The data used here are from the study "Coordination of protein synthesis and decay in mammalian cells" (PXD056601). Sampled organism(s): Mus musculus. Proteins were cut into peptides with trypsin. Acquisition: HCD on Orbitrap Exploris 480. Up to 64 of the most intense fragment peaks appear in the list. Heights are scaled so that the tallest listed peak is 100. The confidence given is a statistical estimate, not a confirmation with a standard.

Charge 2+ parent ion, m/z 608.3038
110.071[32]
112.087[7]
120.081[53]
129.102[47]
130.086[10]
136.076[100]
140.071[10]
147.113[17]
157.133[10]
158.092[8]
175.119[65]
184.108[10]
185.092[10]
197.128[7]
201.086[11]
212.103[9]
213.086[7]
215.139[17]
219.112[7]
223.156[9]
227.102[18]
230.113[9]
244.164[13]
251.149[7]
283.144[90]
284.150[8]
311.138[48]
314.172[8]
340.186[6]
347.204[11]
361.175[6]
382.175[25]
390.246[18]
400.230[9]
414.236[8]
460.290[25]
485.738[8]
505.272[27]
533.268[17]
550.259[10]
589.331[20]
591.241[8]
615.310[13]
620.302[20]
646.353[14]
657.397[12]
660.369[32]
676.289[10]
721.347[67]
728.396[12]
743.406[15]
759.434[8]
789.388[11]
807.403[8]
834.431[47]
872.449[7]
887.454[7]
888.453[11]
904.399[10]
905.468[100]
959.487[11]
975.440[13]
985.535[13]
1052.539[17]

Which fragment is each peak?
- 112.087: Imm-R-NH3
- 120.081: Imm-F
- 136.076: Imm-Y
- 158.092: y1-NH3
- 175.119: y1
- 197.128: int. LT-H2O
- 215.139: int. LT
- 219.112: int. FA
- 283.144: a2
- 311.138: b2
- 361.175: y6++
- 382.175: b3
- 390.246: y3
- 505.272: y4
- 620.302: y5
- 721.347: y6
- 834.431: y7
- 887.454: y8-H2O
- 905.468: y8
- 1052.539: y9

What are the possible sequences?
1. YFALTDDSKR | firm
Apparently also in the isolation window: ELADLEEENR [z=2] - b3 314.172, y5 676.289, y7 904.399, y8 975.440